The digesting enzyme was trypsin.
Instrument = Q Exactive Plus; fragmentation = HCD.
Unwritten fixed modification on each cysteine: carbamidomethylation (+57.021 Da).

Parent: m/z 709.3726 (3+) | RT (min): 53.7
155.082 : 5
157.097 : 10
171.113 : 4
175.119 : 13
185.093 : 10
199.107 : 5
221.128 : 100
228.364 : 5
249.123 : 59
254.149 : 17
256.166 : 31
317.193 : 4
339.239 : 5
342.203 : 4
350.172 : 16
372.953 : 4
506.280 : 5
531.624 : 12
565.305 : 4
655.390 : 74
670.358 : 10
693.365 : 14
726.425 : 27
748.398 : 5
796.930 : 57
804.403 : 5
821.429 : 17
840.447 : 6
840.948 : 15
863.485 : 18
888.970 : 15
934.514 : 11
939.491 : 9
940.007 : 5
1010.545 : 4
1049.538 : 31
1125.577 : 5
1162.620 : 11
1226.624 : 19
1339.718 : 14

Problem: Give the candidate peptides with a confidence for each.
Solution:
1. TFTPSPGVITDFHAPGGLGVR (very high, 99%)

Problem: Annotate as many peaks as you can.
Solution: 175.119 -> y1, 655.390 -> y7, 726.425 -> y8, 863.485 -> y9, 1010.545 -> y10, 1125.577 -> y11, 1226.624 -> y12, 1339.718 -> y13, 670.358 -> y13²⁺, 748.398 -> y15²⁺, 796.930 -> y16²⁺, 840.447 -> y17²⁺, 888.970 -> y18²⁺, 939.491 -> y19²⁺, 249.123 -> b2, 350.172 -> b3, 804.403 -> b16-H2O²⁺, 221.128 -> a2, 155.082 -> int. PG, 157.097 -> int. GV, 171.113 -> int. GL, 185.093 -> int. PS, 199.107 -> int. TP, 254.149 -> int. PGV

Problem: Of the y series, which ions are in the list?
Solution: y1, y7, y8, y9, y10, y11, y12, y13, y15, y16, y17, y18 and y19.

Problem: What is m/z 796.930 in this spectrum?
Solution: The signal at m/z 796.930 corresponds to y16²⁺, namely the last 16 residues (PGVITDFHAPGGLGVR), charge 2+.